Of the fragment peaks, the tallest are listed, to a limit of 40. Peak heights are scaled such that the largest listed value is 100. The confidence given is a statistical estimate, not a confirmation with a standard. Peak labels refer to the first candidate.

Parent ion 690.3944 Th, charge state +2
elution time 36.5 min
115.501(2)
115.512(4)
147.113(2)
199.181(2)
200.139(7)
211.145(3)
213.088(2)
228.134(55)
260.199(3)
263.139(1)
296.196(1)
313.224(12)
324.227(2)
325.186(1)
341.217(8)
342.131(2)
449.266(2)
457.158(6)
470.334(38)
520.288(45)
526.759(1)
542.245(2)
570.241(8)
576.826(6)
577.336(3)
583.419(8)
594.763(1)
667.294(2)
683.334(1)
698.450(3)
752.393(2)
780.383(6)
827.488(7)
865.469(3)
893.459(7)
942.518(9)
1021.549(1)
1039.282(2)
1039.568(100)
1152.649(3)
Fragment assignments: 147.113 = y1 | 260.199 = y2 | 470.334 = y4 | 583.419 = y5 | 698.450 = y6 | 827.488 = y7 | 942.518 = y8 | 1039.568 = y9 | 520.288 = y9²⁺ | 1152.649 = y10 | 576.826 = y10²⁺ | 228.134 = b3 | 341.217 = b4 | 1021.549 = y9-H2O | 200.139 = a3 | 313.224 = a4 | 211.145 = int. IP | 213.088 = int. PD | 324.227 = int. IIP | 342.131 = int. PDE | 457.158 = int. PDED | 570.241 = int. PDEDI | 667.294 = int. PDEDIP
Ranking:
* GGIIPDEDIPLLK - 99%
Modified residues: none
Backbone bonds with an ion: 9 of 12
Precursor neutral mass: 1378.774 Da
Termini: one end was not made by the enzyme
Order not fixed by the main ion series: G1-I3, P10-L11

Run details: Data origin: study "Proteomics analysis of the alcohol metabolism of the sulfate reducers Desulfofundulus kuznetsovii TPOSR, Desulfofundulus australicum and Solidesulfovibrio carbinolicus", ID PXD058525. Recorded for this sample: organism: Desulfofundulus kuznetsovii; strain: TPOSR; material: cells; genotype: wild type; treatment: electron donor: butanol; dose: 5 mM; medium: sulfate basal medium with cobalt and vitamin B12; time: mid-exponential phase; setting: 55 °C. Enzyme: trypsin. Precursors were fragmented using HCD; instrument: Orbitrap Exploris 480.